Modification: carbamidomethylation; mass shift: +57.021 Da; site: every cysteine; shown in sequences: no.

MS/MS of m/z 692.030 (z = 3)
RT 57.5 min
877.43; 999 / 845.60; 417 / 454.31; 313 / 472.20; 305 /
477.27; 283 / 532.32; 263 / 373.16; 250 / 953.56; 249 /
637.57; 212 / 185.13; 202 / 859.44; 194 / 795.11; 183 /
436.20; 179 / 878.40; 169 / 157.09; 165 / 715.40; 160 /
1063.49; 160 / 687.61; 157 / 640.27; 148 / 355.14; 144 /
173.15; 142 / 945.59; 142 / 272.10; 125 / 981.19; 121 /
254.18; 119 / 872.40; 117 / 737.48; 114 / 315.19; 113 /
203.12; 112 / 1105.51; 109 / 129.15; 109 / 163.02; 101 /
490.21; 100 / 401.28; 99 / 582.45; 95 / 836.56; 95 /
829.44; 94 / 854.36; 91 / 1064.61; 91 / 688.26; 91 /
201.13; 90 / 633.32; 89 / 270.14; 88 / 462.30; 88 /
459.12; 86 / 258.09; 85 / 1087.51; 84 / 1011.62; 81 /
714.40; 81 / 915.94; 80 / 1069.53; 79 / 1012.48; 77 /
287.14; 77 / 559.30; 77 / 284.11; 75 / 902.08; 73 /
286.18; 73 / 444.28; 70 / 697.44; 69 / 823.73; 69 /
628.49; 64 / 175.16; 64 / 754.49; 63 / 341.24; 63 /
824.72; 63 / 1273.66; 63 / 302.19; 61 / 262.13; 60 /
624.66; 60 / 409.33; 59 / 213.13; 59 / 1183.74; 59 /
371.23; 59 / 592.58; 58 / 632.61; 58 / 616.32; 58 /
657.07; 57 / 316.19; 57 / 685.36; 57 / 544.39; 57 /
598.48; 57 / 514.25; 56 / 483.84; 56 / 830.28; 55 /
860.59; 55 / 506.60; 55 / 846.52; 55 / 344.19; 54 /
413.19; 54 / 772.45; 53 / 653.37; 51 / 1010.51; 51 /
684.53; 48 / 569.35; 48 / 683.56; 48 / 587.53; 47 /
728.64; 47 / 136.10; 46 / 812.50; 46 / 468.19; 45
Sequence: IASITDVTPIPHN[Deamidated]GCRPPK
Confidence: fairly high
Not ruled out: n/a
Elemental formula: C90H148N26O28S
Bonds covered: 13 of 18
Neutral mass: 2073.068 Da
Peak identities: 845.60 = y15++; 532.32 = y9++; 637.57 = y11++; 185.13 = b2; 795.11 = y14++; 157.09 = a2; 1063.49 = y9; 640.27 = y5-NH3; 945.59 = y17++; 272.10 = b3; 981.19 = y18++; 254.18 = b3-H2O; 737.48 = y13++; 129.15 = y1-H2O; 836.56 = y15-H2O++; 829.44 = y7; 1064.61 = y9 iso1; 688.26 = y12++; 459.12 = y12+++; 1011.62 = b10; 714.40 = y6; 915.94 = b17++; 902.08 = y16++; 341.24 = y3; 1273.66 = y11; 830.28 = y7 iso1; 468.19 = b5-H2O

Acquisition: Digestion was done with trypsin. The measurements used Orbitrap Fusion as the mass spectrometer and HCD for fragmentation. Low-resolution MS/MS; allow 0.5 m/z on fragment masses.